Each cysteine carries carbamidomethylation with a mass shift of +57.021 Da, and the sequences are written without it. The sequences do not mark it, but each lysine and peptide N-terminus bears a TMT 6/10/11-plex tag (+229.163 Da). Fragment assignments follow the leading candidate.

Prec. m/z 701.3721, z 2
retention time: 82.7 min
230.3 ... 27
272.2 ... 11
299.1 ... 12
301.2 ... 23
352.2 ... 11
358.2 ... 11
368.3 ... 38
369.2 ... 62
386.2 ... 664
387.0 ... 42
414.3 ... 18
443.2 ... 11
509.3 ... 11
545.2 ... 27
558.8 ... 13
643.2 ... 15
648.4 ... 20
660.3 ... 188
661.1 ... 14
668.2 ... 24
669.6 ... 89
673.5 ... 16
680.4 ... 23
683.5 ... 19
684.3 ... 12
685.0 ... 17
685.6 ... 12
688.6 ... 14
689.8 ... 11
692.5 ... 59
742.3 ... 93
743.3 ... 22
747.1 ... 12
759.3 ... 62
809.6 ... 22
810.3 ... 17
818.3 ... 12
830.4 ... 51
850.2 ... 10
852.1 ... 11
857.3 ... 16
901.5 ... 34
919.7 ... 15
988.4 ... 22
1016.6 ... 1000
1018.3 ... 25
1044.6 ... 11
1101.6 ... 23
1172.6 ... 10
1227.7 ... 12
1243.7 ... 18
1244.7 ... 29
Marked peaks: 386.2 [y3 +PNR] | 742.3 [y7] | 988.4 [y9 +MD] | 1101.6 [y10 +L] | 301.2 [b1 +A] | 545.2 [b3 +LM] | 660.3 [b4 +D] | 759.3 [b5 +V] | 830.4 [b6 +A] | 901.5 [b7 +A] | 1016.6 [b8 +D] | 368.3 [y3-18] | 369.2 [y3-17] | 692.5 [precursor-18^2] | 387.0 [y3 iso1] | 661.1 [b4 iso1] | 743.3 [y7 iso1]
Proposed peptides:
* ALMDVAADPNR 99%
Mods: only the fixed ones | Elemental formula: C56[13C]4H101N16[15N]O19S | Calculated mass: 1400.7285 Da | Precursor error: +0.8 ppm | Explained intensity: 80% | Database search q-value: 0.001 | Peptide ends: one end was not made by the enzyme | Residues the ladder does not order: P9-R11

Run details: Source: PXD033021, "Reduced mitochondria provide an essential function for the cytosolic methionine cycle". The sample material stems from Paratrimastix pyriformis. Sample details: material: cells; tmt channels: differential centrifugation subcellular fractions (LOPIT). Digestion was done with trypsin. These are CID spectra acquired on Orbitrap Fusion. Expect fragment mass errors of up to 0.5 m/z.